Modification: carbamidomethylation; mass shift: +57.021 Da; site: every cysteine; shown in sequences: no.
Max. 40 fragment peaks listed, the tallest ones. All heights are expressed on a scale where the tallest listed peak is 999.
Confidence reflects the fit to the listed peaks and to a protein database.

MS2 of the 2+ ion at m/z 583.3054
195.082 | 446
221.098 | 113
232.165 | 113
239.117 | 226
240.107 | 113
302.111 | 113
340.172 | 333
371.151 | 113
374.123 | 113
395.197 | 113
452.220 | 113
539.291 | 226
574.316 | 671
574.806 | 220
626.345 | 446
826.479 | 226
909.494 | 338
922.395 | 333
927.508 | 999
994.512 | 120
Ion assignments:
  221.10 b2-H2O+
  239.12 b2+
  340.17 b3+
  539.29 y5+
  574.32 p-H2O++
  574.81 p-NH3++
  626.35 y6+
  826.48 y8+
  909.49 y9-H2O+
  927.51 y9+
Ranking:
- THTTVSGVAHR (confidence 90%)
Theoretical neutral mass: 1164.6000 Da
Matched intensity: 69%
Bonds covered: 4 of 10
Neutral mass: 1164.596 Da

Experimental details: Protease for the digest: trypsin.